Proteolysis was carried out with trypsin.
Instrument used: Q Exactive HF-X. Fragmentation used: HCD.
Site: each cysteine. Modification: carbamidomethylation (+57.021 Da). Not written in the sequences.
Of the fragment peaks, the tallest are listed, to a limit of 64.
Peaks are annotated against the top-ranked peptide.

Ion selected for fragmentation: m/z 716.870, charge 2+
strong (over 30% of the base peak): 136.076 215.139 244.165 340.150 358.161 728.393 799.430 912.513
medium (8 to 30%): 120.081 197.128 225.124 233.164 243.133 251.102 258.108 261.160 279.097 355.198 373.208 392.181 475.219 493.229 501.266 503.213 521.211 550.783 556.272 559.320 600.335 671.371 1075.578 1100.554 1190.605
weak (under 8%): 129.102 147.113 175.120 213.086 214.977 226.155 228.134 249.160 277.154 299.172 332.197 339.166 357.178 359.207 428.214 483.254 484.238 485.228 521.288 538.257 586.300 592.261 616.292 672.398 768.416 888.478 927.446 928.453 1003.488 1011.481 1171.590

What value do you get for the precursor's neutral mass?
Mass (neutral) 1431.725 Da, computed as (m/z − 1.00728) × 2.

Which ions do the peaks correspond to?
129.102 is y1-H2O, 136.076 is immonium Y, 147.113 is y1, 215.139 is a2, 225.124 is b2-H2O, 226.155 is y2-H2O, 228.134 is internal VQ, 243.133 is b2, 244.165 is y2, 249.160 is internal YL-CO, 251.102 is internal DY-CO, 258.108 is internal QE, 277.154 is internal YL, 279.097 is internal DY, 299.172 is internal AVQ, 339.166 is internal VQE-H2O, 340.150 is b3-H2O, 355.198 is y3-H2O, 357.178 is internal VQE, 358.161 is b3, 373.208 is y3, 392.181 is internal LDY, 428.214 is internal AVQE, 483.254 is y4-H2O, 484.238 is y4-NH3, 501.266 is y4, 503.213 is b4-H2O, 600.335 is y5, 616.292 is b5-H2O, 671.371 is y6, 728.393 is y7, 799.430 is y8, 912.513 is y9, 1075.578 is y10, 1190.605 is y11

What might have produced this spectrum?
ELDYLAGAVQEPK, 99%
Another precursor seems to contribute: FLAPDSEITVSPR, 2+, precursor 716.38. Ions: 175.120 is y1, 261.160 is b2, 332.197 is b3, 559.320 is y5, 672.398 is y6, 888.478 is y8, 1100.554 is y10, 1171.590 is y11